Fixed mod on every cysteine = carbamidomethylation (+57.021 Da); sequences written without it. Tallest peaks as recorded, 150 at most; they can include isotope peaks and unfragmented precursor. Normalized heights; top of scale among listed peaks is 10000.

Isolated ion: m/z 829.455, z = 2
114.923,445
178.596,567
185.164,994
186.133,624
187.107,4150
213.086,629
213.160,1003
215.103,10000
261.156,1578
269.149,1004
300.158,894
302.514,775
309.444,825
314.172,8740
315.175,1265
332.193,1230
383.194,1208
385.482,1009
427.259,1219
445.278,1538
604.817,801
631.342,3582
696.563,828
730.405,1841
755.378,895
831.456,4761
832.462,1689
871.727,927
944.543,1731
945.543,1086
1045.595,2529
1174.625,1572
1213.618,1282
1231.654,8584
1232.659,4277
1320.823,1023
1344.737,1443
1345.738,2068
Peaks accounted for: none made
ID: not identified
Precursor neutral mass: 1656.895 Da

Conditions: Proteins were cut into peptides with trypsin. Spectra were recorded on Q Exactive using HCD fragmentation.